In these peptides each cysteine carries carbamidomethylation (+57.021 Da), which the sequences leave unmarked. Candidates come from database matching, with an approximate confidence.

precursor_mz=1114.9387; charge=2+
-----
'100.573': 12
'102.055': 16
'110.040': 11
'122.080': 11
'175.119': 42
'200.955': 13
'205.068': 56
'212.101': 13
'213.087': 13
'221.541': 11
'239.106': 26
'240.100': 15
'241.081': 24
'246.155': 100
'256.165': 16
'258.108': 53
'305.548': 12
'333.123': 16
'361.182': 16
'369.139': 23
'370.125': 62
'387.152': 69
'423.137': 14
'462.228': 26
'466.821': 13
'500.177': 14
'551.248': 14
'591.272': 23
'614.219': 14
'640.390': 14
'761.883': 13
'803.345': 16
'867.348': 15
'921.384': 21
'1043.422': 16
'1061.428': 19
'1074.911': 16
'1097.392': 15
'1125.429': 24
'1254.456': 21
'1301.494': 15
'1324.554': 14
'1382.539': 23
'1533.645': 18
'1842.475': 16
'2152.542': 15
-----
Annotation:
| m/z | ion |
|---|---|
| 102.06 | imm E |
| 175.12 | y1 |
| 240.10 | b2-H2O |
| 241.08 | b2-NH3 |
| 246.16 | y2 |
| 258.11 | b2 |
| 333.12 | internal-MNS |
| 361.18 | y3 |
| 369.14 | b3-H2O |
| 370.13 | b3-NH3 |
| 387.15 | b3 |
| 462.23 | y4 |
| 500.18 | b4-H2O |
| 591.27 | y5 |
| 614.22 | b5-H2O |
| 803.35 | y7-CH4SO |
| 867.35 | y7 |
| 1061.43 | y9-CH4SO |
| 1125.43 | y9 |
| 1254.46 | y10 |
| 1382.54 | y11 |
First choice: QEEMNSQQEEEEM(ox)ETDAR
How sure: 99%
Competing matches: none found
PTMs: oxidation on M13
Elemental formula: C84H133N25O42S2
Share of listed intensity explained: 61%
Bonds covered: 11 of 17
Source protein: Splicing factor 3B subunit 2 (SF3B2, Q13435)
Protein positions: 284-301
Protein's organism: Homo sapiens
Observed mass: 2227.863 Da

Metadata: In terms of species, the sample is from Homo sapiens. Conditions of this sample: material: breast tumour tissue (FFPE) spiked with super-SILAC mix. The peptides result from digestion with trypsin. The technique used to fragment the peptides was HCD.